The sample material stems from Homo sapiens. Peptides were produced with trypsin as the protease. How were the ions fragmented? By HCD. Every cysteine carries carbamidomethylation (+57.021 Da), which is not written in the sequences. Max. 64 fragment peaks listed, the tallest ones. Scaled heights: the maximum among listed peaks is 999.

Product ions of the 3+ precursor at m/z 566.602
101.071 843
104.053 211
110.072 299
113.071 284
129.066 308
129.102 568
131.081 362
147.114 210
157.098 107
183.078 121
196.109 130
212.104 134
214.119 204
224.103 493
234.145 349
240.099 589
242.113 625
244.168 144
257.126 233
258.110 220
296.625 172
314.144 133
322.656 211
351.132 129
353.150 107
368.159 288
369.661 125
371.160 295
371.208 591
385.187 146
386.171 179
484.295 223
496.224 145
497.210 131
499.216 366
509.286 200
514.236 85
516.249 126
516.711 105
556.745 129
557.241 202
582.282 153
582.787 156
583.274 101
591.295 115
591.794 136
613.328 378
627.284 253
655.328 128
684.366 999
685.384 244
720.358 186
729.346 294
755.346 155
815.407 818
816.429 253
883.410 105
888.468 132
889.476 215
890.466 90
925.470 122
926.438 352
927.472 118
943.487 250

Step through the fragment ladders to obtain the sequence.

Precursor m/z 566.602, charge 3+, neutral mass 1696.784 Da.

From a start of water plus a proton (19.018), the y ions read from the C-terminal end:
y1 147.114: +128.096 = K
y2 234.145: +87.031 = S
y3 371.208: +137.063 = H
y4 484.295: +113.087 = L/I
y5 613.328: +129.033 = E
y6 684.366: +71.038 = A
y7 815.407: +131.041 = M
Subtract the last y ion from the whole peptide (MH+): 882.38 = a stretch of undetermined residues

b series | from N-terminus | start H+ (1.007):
b(n) 242.113: +241.106 = a stretch of undetermined residues
b(n) 371.160: +129.047 = E
b(n) 499.216: +128.056 = Q
b(n) 627.284: +128.068 = Q
b(n) 755.346: +128.062 = Q

Joining the ladders at b 755.346 and y 815.407: 128.05 = Q

Reading, N- to C-terminus: <gap 241.106>EQQQQMAELHSK (unresolved stretches are given as masses). Any L could be I.

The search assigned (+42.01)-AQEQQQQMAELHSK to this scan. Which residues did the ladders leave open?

(+42.01)-AQ accounts for the 241.106 gap (calc. 241.106).
Calculated mass 1696.784 Da; observed 1696.784 Da.

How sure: very high
Explained peaks:
684.37 → y6
101.07 → Q immonium
815.41 → y7
242.11 → b2
371.21 → y3
240.10 → internal QE-H2O
129.10 → y1-H2O
224.10 → b2-H2O
613.33 → y5
499.22 → b4
926.44 → y8-NH3
234.15 → y2
110.07 → H immonium
371.16 → b3
368.16 → internal QEQ-H2O
627.28 → b5
257.13 → internal QQ
484.30 → y4
258.11 → internal QE
104.05 → M immonium
147.11 → y1
214.12 → a2
386.17 → internal QEQ
755.35 → b6
385.19 → internal QQQ
591.79 → y10-H2O++ M+1
655.33 → y11-H2O++
925.47 → y8-H2O
591.30 → y10-H2O++
353.15 → b3-H2O